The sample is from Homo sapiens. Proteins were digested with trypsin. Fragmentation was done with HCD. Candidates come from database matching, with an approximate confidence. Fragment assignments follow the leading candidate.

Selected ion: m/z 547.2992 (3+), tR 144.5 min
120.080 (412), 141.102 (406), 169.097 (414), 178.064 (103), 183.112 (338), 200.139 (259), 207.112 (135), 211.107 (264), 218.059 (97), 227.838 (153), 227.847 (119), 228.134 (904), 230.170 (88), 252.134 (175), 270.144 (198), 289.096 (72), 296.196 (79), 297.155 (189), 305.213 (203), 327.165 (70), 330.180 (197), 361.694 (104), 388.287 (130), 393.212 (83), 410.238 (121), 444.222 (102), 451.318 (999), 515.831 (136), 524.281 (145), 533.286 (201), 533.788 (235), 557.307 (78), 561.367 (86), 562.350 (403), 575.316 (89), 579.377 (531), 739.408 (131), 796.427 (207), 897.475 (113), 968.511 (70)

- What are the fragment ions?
  451.318 → y1+ +K(tmtpro)
579.377 → y2+ +Q
739.408 → y3+ +C(cam)
796.427 → y4+ +G
897.475 → y5+ +T
968.511 → y6+ +A
533.286 → y7++ +P
228.134 → b2+ +LN
575.316 → b5+ +ISF
561.367 → y2-H2O+
562.350 → y2-NH3+
361.694 → y3-NH3++
524.281 → y7-H2O++
211.107 → b2-NH3+
410.238 → b4-H2O+
557.307 → b5-H2O+
200.139 → a2+
141.102 → internal PA-CO
169.097 → internal PA
218.059 → internal GC(cam)
252.134 → internal PAT-H2O
270.144 → internal PAT
289.096 → internal C(cam)Q
327.165 → internal PATG
120.080 → immonium F
305.213 → intact tag
533.788 → y7++ M+1

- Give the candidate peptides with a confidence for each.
  - LNISFPATGC(cam)QK(tmtpro)	0.99

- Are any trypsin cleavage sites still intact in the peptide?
  None.

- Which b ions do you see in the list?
  b2 and b5.

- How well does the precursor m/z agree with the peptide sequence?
  The theoretical m/z is 547.2981, which gives an error of +2.0 ppm.